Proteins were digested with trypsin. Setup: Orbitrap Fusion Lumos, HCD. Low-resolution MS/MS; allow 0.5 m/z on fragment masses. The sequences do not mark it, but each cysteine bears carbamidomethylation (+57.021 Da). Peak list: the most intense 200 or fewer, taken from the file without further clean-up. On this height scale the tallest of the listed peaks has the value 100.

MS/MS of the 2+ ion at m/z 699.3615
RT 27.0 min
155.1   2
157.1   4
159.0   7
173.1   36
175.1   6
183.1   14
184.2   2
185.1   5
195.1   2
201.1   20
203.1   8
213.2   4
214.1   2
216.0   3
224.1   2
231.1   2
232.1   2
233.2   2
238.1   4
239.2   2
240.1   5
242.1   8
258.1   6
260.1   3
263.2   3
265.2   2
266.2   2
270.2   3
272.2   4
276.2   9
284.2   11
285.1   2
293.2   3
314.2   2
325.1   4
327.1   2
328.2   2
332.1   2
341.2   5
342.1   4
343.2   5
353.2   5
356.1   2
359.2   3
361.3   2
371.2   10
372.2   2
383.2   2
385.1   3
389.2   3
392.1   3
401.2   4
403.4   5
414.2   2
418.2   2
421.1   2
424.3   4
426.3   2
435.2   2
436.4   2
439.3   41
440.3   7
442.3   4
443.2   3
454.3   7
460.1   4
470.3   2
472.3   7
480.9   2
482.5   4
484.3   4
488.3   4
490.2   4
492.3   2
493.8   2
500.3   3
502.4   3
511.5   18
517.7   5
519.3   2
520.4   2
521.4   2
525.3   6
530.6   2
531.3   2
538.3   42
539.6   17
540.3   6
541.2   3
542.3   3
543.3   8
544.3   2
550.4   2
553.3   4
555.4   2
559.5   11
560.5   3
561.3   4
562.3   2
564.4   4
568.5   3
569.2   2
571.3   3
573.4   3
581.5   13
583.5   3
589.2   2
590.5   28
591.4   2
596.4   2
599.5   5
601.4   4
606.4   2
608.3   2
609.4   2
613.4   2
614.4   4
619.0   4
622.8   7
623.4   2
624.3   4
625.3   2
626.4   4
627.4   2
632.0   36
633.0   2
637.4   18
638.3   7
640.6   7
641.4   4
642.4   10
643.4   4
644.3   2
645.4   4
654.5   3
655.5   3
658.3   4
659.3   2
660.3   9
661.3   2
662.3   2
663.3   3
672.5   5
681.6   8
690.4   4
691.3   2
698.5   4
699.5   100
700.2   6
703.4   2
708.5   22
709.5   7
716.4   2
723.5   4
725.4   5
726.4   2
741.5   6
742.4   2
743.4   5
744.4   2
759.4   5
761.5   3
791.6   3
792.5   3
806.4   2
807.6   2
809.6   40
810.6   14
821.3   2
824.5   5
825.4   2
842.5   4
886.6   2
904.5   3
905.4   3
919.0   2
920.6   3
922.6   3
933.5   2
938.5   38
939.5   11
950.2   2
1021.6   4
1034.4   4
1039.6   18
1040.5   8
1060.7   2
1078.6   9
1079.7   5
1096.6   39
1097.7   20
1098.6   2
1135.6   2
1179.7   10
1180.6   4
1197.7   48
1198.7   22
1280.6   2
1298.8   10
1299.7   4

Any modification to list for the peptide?
No.

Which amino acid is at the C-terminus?
K = lysine.

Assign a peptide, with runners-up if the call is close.
VTTGTETAVVYEK
Probability correct: 99%
Other contenders: none

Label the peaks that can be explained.
a2+ at 173.1 | b2-H2O+ at 183.1 | b2+ at 201.1 | y2+ at 276.2 | b3-H2O+ at 284.2 | b4-H2O+ at 341.2 | b4+ at 359.2 | y3+ at 439.3 | y3+ iso1 at 440.3 | b5-H2O+ at 442.3 | y4+ at 538.3 | a6+ at 561.3 | y11++ at 599.5 | y5+ at 637.4 | y5+ iso1 at 638.3 | y6+ at 708.5 | y6+ iso1 at 709.5 | b8-H2O+ at 743.4 | b8-H2O+ iso1 at 744.4 | b8+ at 761.5 | y7+ at 809.6 | y7+ iso1 at 810.6 | b9-H2O+ at 842.5 | y8-H2O+ at 920.6 | y8+ at 938.5 | y8+ iso1 at 939.5 | y9-H2O+ at 1021.6 | y9+ at 1039.6 | y9+ iso1 at 1040.5 | y10-H2O+ at 1078.6 | y10+ at 1096.6 | y10+ iso1 at 1097.7 | y11-H2O+ at 1179.7 | y11+ at 1197.7 | y11+ iso1 at 1198.7 | y12+ at 1298.8 | y12+ iso1 at 1299.7

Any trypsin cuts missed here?
No site was missed.

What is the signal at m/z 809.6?
The m/z 809.6 peak is y7+, meaning the last 7 residues (TAVVYEK), charge 1+.

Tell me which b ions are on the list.
b2, b4 and b8.